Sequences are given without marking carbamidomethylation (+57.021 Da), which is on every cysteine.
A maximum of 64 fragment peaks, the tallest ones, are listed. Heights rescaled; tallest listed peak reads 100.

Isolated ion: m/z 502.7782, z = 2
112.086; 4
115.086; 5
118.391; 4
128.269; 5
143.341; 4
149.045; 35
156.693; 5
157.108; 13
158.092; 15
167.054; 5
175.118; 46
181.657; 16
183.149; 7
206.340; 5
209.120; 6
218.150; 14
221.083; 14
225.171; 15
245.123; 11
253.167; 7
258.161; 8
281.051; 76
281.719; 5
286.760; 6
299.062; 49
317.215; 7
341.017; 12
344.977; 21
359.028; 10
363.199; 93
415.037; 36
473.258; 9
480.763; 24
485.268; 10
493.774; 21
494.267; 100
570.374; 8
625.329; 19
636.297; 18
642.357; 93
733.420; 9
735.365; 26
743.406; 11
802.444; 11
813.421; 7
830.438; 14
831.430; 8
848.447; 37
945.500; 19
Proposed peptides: {"RLVGTDTSR": "high"}
Explained intensity: 54%
Cleavages seen: 6 of 8
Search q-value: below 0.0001
Protein match: Trehalose-6-phosphate synthase (otsA, P9WN11)
Location: 231-239
Taxon: Mycobacterium tuberculosis
Neutral mass: 1003.542 Da
Residues whose order the peaks leave open: G4-D6
Annotated peaks:
imm(R-NH3)	112.086
y1-H2O	157.108
y1-NH3	158.092
y1	175.118
y2-NH3	245.123
b2-NH3	253.167
y3	363.199
precursor-H2O++	493.774
precursor-NH3++	494.267
b6-NH3	625.329
y6	636.297
b6	642.357
y7	735.365
b7	743.406
a8	802.444
b8	830.438
y8-NH3	831.430
y8	848.447

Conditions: Sampled organism(s): Mycobacterium tuberculosis H37Rv. The study uses induction of the ribosome-stalling toxin VapC4 in Mycobacterium tuberculosis to find newly synthesized proteins and help annotate open reading frames. A vapC4 expression plasmid was induced (or not) with anhydrotetracycline in a parental strain and a vapBC4 deletion strain, and nascent proteins were labelled and enriched. Digestion was done with trypsin. Data acquired on Orbitrap Eclipse.